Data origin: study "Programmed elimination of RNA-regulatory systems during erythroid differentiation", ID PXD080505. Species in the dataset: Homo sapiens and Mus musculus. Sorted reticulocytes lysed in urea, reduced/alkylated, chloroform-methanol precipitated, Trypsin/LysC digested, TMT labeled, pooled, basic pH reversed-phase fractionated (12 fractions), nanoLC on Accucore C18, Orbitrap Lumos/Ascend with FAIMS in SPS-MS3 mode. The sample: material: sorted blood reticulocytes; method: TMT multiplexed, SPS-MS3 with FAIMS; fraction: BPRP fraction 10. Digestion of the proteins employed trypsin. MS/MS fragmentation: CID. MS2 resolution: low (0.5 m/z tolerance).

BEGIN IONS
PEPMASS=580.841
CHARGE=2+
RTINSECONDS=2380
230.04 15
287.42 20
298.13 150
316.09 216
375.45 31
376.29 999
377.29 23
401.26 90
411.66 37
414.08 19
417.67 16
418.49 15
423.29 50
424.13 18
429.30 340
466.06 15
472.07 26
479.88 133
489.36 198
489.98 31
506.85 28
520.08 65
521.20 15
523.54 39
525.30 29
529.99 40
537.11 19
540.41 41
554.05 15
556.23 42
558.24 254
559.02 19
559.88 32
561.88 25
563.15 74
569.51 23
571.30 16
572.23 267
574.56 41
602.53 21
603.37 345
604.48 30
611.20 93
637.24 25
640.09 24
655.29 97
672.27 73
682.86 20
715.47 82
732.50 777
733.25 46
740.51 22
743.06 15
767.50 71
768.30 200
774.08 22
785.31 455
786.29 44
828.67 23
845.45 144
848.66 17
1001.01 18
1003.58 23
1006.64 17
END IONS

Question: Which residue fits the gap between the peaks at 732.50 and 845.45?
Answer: Here the gap is 112.95, a match for leucine or isoleucine (L/I) with its residue mass of 113.08.

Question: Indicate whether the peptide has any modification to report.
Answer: Yes, the following: a TMT 6/10/11-plex tag on K8.

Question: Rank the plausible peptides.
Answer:
#1 DSLIENLK[+229.1629], confident

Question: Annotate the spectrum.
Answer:
mz,ion
298.13,b3-H2O
316.09,b3
376.29,y1
377.29,y1 isotope
401.26,a4
423.29,y5++
429.30,b4
479.88,y6++
489.36,y2
558.24,b5
603.37,y3
604.48,y3 isotope
655.29,b6-NH3
672.27,b6
715.47,y4-NH3
732.50,y4
767.50,b7-H2O
768.30,b7-NH3
785.31,b7
786.29,b7 isotope
845.45,y5

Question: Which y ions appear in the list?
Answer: y1, y2, y3, y4, y5 and y6.

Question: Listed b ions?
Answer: b3, b4, b5, b6 and b7.